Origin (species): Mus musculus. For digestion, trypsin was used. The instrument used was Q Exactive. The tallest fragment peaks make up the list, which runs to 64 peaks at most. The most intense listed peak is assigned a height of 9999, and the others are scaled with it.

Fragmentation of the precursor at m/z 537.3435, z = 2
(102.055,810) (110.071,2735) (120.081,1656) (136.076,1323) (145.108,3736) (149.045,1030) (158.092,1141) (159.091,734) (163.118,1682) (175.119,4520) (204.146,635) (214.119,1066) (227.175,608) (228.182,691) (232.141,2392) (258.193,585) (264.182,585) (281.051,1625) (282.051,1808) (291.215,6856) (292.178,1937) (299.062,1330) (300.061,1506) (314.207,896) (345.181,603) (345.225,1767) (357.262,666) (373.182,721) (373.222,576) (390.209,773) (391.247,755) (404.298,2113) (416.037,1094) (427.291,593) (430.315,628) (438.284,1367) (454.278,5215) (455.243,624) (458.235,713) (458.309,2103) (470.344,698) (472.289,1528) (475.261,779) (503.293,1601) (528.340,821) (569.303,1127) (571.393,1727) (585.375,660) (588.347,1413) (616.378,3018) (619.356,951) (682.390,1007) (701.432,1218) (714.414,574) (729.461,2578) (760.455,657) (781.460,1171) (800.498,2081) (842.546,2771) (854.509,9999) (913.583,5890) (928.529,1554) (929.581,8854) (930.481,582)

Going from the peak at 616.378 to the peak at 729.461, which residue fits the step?
Here the gap is 113.083, a match for leucine or isoleucine (L/I) with its residue mass of 113.084.

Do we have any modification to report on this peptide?
Yes. The peptide carries the following: an iTRAQ 4-plex tag on the N-terminus.

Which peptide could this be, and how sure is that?
[+144.1021]-SLLLIQSR
Posterior probability: 99%

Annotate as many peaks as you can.
145.108 [tag ion], 158.092 [y1-NH3], 175.119 [y1], 204.146 [a1], 232.141 [b1], 345.225 [b2], 373.182 [y3-NH3], 390.209 [y3], 430.315 [a3], 458.309 [b3], 503.293 [y4], 528.340 [p-H2O^2], 571.393 [b4], 616.378 [y5], 729.461 [y6], 842.546 [y7]

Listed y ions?
y1, y3, y4, y5, y6 and y7.

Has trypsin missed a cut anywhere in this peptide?
Zero missed sites.